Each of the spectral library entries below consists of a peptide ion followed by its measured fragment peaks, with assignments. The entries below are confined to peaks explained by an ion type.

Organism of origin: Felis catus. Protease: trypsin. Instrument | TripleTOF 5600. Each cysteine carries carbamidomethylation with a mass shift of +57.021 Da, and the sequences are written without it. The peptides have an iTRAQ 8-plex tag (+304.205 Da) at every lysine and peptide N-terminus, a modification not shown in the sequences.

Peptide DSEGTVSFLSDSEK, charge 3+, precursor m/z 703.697
'207.114': 152 internal-SF-CO
'235.107': 116 internal-SF
'305.212': 191 cleaved tag
'420.236': 586 b1
'451.320': 699 y1
'507.277': 227 b2
'580.367': 168 y2
'618.294': 117 b3-H2O
'636.315': 431 b3
'667.391': 363 y3
'693.347': 230 b4
'776.373': 645 b5-H2O
'782.415': 291 y4
'794.371': 532 b5
'869.455': 528 y5
'893.461': 215 b6
'962.455': 1000 b7-H2O
'980.484': 265 b7
'982.521': 123 y6
'1109.555': 158 b8-H2O
'1127.553': 123 b8
Probability: 99%

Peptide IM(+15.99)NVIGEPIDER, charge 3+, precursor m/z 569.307
'158.091': 171 y1-NH3
'171.113': 66 internal-IG
'175.119': 383 y1
'183.151': 230 internal-PI-CO
'211.145': 68 internal-PI
'227.102': 87 internal-EP
'262.083': 143 internal-M(+15.99)N
'287.139': 79 y2-NH3
'304.163': 758 y2
'305.210': 315 cleaved tag
'326.173': 196 internal-PID
'390.304': 146 a1
'418.295': 1000 b1
'419.184': 63 y3
'501.329': 114 b2-CH4SO
'565.327': 164 b2
'612.288': 66 y5-NH3
'615.378': 264 b3-CH4SO
'629.316': 329 y5
'679.376': 464 b3
'778.452': 86 b4
'815.385': 452 y7
'928.480': 369 y8
Probability: 99%

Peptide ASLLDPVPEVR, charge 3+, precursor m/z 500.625
'158.093': 208 y1-NH3
'169.133': 225 internal-PV-CO
'175.120': 669 y1
'197.131': 137 internal-PV
'199.107': 148 internal-PE-CO
'201.126': 126 internal-SL
'227.104': 295 internal-PE
'229.118': 167 internal-LD
'257.156': 87 y2-NH3
'274.188': 440 y2
'305.211': 169 cleaved tag
'326.174': 80 internal-LDP
'348.254': 79 a1
'376.248': 1000 b1
'435.286': 98 a2
'445.272': 370 b2-H2O
'463.275': 558 b2
'483.250': 222 y4-NH3
'548.372': 163 a3
'558.348': 158 b3-H2O
'576.366': 384 b3
'599.362': 93 y5
'689.437': 79 b4
'696.409': 708 y6
'804.491': 205 b5
Probability: 99%